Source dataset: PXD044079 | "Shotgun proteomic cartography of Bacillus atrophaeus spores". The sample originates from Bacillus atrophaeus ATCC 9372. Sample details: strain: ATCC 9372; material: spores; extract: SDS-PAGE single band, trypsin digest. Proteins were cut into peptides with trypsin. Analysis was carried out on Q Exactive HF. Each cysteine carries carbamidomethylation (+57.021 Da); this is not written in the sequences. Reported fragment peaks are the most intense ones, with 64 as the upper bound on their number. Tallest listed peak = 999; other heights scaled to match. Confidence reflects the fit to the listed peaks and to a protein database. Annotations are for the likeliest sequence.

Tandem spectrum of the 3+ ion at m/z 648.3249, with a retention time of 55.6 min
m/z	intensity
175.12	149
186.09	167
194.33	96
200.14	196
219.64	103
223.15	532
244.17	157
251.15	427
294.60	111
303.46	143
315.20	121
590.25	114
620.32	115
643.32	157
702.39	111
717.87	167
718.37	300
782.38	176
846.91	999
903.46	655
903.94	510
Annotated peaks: 175.12 -> y1 +R; 702.39 -> y6; 717.87 -> y12 2+; 782.38 -> y13 2+ +E; 846.91 -> y14 2+ +E; 903.46 -> y15 2+ +I; 251.15 -> b2 +HI; 223.15 -> a2
Leading candidate: HIEELRNEGYEVEAVR
Estimated probability: 0.90
Could also be: none close
Modified residues: none
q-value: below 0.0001
Protein: Bifunctional ligase/repressor BirA (birA, A0ABN3Z9T0)
Taxon: Bacillus atrophaeus
Order taken from the database: L5-Y10, E11-V15